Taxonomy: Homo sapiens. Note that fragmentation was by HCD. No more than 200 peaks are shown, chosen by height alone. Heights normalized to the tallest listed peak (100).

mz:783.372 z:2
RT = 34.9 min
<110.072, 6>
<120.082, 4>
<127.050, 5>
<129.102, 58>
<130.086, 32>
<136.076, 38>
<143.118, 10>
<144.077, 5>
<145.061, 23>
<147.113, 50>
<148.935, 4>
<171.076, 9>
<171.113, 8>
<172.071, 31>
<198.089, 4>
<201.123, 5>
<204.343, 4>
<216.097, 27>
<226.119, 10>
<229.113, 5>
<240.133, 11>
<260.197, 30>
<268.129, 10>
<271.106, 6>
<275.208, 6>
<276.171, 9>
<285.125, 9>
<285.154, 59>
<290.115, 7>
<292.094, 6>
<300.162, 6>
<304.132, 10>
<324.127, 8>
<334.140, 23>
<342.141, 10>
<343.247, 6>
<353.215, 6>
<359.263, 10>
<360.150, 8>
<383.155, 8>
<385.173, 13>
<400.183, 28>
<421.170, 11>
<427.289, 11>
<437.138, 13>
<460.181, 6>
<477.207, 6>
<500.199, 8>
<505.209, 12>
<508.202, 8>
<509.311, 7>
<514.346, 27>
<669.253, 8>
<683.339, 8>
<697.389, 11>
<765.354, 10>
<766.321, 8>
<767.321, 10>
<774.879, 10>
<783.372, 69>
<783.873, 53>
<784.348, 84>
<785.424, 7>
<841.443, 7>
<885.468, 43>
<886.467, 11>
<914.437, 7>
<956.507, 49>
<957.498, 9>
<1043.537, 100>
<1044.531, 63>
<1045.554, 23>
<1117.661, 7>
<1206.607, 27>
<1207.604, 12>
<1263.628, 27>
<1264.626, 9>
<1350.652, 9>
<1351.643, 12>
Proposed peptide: SGASGYSATSTSSFKK (prob. 99%)
Cleavages seen: 11 of 15
Observed mass: 1564.729 Da
Residues whose order the peaks leave open: S1-G2, T9-S10, T11-S12, S13-F14
Interpreted peaks: 120.082 [Imm-F]; 127.050 [b2-H2O]; 129.102 [y1-H2O]; 130.086 [y1-NH3]; 136.076 [Imm-Y]; 145.061 [b2]; 147.113 [y1]; 198.089 [b3-H2O]; 216.097 [b3]; 275.208 [y2]; 276.171 [internal FK]; 342.141 [b5-H2O]; 360.150 [b5]; 505.209 [b6-H2O]; 509.311 [y4]; 697.389 [y6]; 783.372 [prec^2]; 783.873 [prec^2 isotope]; 885.468 [y8]; 886.467 [y8 isotope]; 956.507 [y9]; 1043.537 [y10]; 1206.607 [y11]; 1207.604 [y11 isotope]; 1263.628 [y12]; 1264.626 [y12 isotope]; 1350.652 [y13]